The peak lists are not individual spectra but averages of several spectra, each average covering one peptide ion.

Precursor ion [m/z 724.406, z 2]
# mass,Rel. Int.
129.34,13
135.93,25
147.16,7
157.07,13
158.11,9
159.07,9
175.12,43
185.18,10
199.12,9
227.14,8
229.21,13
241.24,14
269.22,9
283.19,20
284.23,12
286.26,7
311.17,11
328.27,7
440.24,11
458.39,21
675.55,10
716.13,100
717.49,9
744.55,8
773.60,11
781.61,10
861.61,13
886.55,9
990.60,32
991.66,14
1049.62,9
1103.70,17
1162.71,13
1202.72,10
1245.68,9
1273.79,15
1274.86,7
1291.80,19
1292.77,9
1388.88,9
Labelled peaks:
y1: 175.12
y4: 458.39
y6: 773.60
y7: 886.55
y8: 1049.62
y9: 1162.71
y10: 1291.80
b2: 286.26
b5: 675.55
b6: 861.61
b7: 990.60
b8: 1103.70
b9: 1202.72
b10: 1273.79
y2-17: 229.21
y3-17: 328.27
b2-17: 269.22
a1: 129.34
b7 isotope: 991.66
y10 isotope: 1292.77
Potential peptides:
* RELYLWELVAR [0.99]
Modified residues: none | Molecular formula: C68H106N18O17 | Share of listed intensity explained: 49% | Order not fixed by the main ion series: none

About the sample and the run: Sample origin: Zea mays. The method of fragmentation was HCD. Fragment tolerance: 0.5 m/z.